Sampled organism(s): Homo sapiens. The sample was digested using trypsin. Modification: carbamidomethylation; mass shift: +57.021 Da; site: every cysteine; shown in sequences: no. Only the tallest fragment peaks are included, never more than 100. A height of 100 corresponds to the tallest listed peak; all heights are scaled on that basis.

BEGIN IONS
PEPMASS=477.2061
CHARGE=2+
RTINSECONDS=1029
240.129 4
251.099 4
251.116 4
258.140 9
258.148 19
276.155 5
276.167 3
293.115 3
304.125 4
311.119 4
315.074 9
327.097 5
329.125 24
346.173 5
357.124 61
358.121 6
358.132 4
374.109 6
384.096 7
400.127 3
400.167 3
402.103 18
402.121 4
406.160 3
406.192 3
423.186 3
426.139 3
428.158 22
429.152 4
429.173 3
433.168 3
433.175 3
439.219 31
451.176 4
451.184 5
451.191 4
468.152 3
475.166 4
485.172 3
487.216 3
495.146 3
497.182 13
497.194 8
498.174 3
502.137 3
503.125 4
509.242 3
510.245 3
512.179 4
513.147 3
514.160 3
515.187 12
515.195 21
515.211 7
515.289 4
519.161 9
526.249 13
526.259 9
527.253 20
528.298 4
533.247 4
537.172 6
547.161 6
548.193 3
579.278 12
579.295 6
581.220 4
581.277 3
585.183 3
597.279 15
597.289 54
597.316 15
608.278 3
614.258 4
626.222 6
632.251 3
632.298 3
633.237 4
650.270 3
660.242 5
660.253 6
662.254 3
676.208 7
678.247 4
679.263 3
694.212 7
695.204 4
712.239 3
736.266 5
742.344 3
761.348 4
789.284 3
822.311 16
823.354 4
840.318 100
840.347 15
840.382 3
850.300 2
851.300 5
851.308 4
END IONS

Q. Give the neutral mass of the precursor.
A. 952.398 Da, obtained as 2 × (m/z − 1.00728).

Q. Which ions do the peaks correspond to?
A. 276.155 y2 +EK, 439.219 y3 +Y, 526.249 y4 +S, 597.289 y5 +A, 840.318 y6 +Y[Phospho], 357.124 b2 +LY[Phospho], 428.158 b3 +A, 515.187 b4 +S, 678.247 b5 +Y, 258.148 y2-H2O, 579.278 y5-H2O, 822.311 y6-H2O, 497.182 b4-H2O, 660.242 b5-H2O, 789.284 b6-H2O, 329.125 a2, 400.167 a3, 293.115 internal YE, 315.074 internal Y[Phospho]A, 384.096 internal Y[Phospho]AS-H2O, 402.103 internal Y[Phospho]AS, 451.184 internal ASYE

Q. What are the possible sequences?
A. LY[Phospho]ASYEK, high

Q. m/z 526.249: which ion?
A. The peak at m/z 526.249 belongs to y4, i.e. the last 4 residues (SYEK), charge 1+.